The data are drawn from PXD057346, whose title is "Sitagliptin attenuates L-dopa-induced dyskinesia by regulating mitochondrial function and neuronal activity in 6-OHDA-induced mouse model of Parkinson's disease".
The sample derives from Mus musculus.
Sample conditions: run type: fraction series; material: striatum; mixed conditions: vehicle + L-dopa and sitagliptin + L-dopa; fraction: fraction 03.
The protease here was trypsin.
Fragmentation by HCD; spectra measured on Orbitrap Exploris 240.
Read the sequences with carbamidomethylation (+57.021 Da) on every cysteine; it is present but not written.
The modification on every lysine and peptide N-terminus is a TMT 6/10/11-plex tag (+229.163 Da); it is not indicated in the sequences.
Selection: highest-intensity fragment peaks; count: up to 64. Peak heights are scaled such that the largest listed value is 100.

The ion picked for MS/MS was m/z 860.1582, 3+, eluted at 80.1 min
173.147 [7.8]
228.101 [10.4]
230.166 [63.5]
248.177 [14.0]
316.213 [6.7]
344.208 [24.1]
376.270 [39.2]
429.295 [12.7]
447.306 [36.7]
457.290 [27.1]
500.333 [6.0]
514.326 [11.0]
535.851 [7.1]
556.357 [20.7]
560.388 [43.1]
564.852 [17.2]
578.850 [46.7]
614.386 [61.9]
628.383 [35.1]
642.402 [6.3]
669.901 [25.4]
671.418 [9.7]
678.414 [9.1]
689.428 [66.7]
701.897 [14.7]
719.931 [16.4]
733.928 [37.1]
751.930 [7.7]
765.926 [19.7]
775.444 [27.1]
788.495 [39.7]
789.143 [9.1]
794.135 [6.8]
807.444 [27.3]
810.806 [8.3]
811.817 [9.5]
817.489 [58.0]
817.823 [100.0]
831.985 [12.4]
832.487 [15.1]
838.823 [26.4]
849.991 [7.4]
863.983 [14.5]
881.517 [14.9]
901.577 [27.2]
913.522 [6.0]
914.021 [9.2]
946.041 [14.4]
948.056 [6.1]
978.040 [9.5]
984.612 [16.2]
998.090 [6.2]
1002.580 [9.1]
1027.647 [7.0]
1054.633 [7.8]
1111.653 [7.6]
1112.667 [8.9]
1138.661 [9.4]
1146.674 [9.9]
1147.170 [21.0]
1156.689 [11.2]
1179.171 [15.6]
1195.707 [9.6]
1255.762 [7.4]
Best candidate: NLVNKEVM(+15.99)QM(+15.99)LVELAK, very high
Modifications: oxidation on M8 and oxidation on M10
Elemental formula: C105[13C]12H203N24[15N]3O32S2
Calculated mass: 2577.4843 Da
Error: -12.2 ppm
Intensity explained: 48%
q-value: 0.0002
Residues the ladder does not order: N4-K5
Fragment annotation: y4 at 689.428, tag ion at 230.166, b6(2+) at 578.850, y3 at 560.388, y5 at 788.495, y1 at 376.270, y2 at 447.306, b7(2+) at 628.383, y6 at 901.577, b2 at 457.290, p-CH4SO(3+) at 838.823, b1 at 344.208, b3 at 556.357, b9(2+) at 765.926, y7-CH4SO at 984.612, b8(2+) at 701.897, a2 at 429.295, b6 at 1156.689, b5(2+) at 514.326, y4-H2O at 671.418, y8-CH4SO at 1112.667, b7 at 1255.762, b5 at 1027.647, a1 at 316.213